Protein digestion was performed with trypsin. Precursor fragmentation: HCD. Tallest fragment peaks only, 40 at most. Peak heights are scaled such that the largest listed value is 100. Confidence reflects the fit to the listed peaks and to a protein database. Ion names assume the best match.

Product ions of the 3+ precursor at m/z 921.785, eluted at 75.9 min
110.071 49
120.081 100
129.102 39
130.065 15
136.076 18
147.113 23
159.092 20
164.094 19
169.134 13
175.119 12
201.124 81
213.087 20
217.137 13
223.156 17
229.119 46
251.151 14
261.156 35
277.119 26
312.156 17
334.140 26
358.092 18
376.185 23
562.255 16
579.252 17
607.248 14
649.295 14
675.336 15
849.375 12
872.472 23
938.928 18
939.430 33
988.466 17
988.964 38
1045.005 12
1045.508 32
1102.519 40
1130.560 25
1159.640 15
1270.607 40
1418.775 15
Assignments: 147.113 y1 +K | 261.156 y2 +N | 649.295 y5 +SWD | 849.375 y7 +AE | 1102.519 y10 +PGV | 1270.607 y12 +PA | 938.928 y18²⁺ | 988.466 y19²⁺ +V | 1045.005 y20²⁺ +L | 229.119 b2 +DL | 376.185 b3 +F | 562.255 b5 +EG | 675.336 b6 +L | 129.102 y1-H2O | 201.124 a2 | 277.119 internal FE | 334.140 internal FEG | 110.071 imm H | 120.081 imm F | 159.092 imm W | 939.430 y18²⁺ iso1 | 988.964 y19²⁺ iso1
Suggested sequence: DLFEGLLVSD[Dehydrated]LDGHPAPGVAESWDNK
Match confidence: unlikely
Other possibilities: DLFEGLLVSDLD[Dehydrated]GHPAPGVAESWDNK (unlikely); DLFEGLLVS[Dehydrated]DLDGHPAPGVAESWDNK (unlikely)
Positional isomers that this scan does not fully resolve.
Neutral mass: 2762.333 Da